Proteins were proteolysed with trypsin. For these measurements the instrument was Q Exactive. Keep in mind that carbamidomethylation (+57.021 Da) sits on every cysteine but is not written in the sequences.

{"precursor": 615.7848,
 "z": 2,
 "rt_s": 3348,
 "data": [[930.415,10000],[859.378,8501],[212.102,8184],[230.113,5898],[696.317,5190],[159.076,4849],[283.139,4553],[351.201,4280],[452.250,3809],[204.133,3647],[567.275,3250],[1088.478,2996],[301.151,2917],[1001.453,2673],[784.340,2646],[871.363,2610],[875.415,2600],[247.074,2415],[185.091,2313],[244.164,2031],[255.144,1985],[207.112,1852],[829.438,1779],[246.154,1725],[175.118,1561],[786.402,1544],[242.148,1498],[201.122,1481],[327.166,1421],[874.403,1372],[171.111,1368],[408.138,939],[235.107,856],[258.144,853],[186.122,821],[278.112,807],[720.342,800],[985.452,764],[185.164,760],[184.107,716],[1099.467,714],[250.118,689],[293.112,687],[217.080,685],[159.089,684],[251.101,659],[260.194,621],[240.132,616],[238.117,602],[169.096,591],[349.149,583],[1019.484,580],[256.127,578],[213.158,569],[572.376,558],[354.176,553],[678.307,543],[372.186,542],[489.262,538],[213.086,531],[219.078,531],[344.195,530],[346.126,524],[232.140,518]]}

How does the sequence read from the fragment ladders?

With m/z 615.7848 and charge 2+, the precursor has a neutral mass of 1229.555 Da.

y series (read from the C-terminus; start 19.018, water plus a proton):
y2 204.133: +185.115 = tentatively G + K, order unknown
y3 351.201: +147.068 = F
y4 452.250: +101.049 = T
y5 567.275: +115.025 = D
y6 696.317: +129.042 = E
y7 859.378: +163.061 = Y
y8 930.415: +71.037 = A
y9 1001.453: +71.038 = A
y10 1088.478: +87.025 = S
Intact peptide (MH+) less the final y ion: 142.08 = maybe A + A

The b-ion series, read from the N-terminus, with a start of 1.007 (one proton):
b(n) 230.113: +229.106 = tentatively Q + T, order unknown
b(n) 301.151: +71.038 = A
b(n) 372.186: +71.035 = A

Partial sequence: [gap 142.08]SAAYEDTF[gap 185.115].

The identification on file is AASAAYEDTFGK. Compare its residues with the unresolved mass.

142.08: AA, 142.074 by calculation
185.115: GK, 185.116 by calculation
Peptide mass: 1229.556 Da (calculated).

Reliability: 0.99
Annotation:
- 159.08: internal AS
- 186.12: y2-H2O
- 204.13: y2
- 207.11: internal AY-CO
- 212.10: b3-H2O
- 217.08: internal DT
- 230.11: b3
- 235.11: internal AY
- 283.14: b4-H2O
- 293.11: internal YE
- 301.15: b4
- 351.20: y3
- 354.18: b5-H2O
- 372.19: b5
- 408.14: internal YED
- 452.25: y4
- 567.28: y5
- 678.31: y6-H2O
- 696.32: y6
- 859.38: y7
- 930.42: y8
- 1001.45: y9
- 1088.48: y10